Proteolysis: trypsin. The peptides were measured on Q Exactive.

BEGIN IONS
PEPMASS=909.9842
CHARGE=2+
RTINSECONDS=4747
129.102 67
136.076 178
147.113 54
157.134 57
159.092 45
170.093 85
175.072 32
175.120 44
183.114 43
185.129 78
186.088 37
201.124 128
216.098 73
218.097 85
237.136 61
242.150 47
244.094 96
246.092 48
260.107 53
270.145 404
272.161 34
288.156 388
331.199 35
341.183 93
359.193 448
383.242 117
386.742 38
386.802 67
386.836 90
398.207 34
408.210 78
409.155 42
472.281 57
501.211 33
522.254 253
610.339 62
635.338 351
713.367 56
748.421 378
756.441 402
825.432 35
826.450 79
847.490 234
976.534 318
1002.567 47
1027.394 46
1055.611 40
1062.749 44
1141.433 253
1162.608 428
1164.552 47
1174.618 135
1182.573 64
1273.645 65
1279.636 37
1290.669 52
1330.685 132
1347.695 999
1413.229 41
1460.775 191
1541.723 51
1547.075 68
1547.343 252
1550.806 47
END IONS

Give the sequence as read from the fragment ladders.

Precursor m/z 909.9842, charge 2+, neutral mass 1817.954 Da.

The y-ion series, read from the C-terminus, with a start of 19.018 (water plus a proton):
y1 147.113: +128.095 = K
y 408.210: +261.097 = tentatively C(+57.02) + T, or F + N, or M(+15.99) + N, order unknown
y 522.254: +114.044 = N
y 635.338: +113.084 = L/I
y 748.421: +113.083 = L/I
y 847.490: +99.069 = V
y 976.534: +129.044 = E
y 1162.608: +186.074 = W
y 1290.669: +128.061 = Q
y 1347.695: +57.026 = G
y 1460.775: +113.080 = L/I
Spacing between the final y ion and MH+: 358.19 = a gap, not read here

b ladder from the N-terminus, baseline proton = 1.007:
b2 175.072: +174.065 = maybe S + S
b3 288.156: +113.084 = L/I
b4 359.193: +71.037 = A
b5 472.281: +113.088 = L/I

Combined: {174.065}LALGQWEVLLN{261.097}K. These steps give only the mass of each gap. I and L are not distinguished.

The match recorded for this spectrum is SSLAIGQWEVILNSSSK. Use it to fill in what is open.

SS accounts for the 174.065 gap (calc. 174.064).
SSS accounts for the 261.097 gap (calc. 261.096).
Calculated mass 1817.952 Da; observed 1817.954 Da.

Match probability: 0.99
Peak annotations: {"y1-H2O": 129.102, "y1": 147.113, "int LA-CO": 157.134, "immonium W": 159.092, "b2": 175.072, "int SL-H2O": 183.114, "int LA": 185.129, "int GQ": 186.088, "int SL": 201.124, "int AIG": 242.150, "b3-H2O": 270.145, "int SLA": 272.161, "b3": 288.156, "a4": 331.199, "b4-H2O": 341.183, "b4": 359.193, "y4": 408.210, "b5": 472.281, "int GQWE": 501.211, "y5": 522.254, "y6": 635.338, "y7": 748.421, "b8-H2O": 825.432, "y8": 847.490, "y9": 976.534, "y10": 1162.608, "y11-NH3": 1273.645, "y11": 1290.669, "y12": 1347.695, "y13": 1460.775}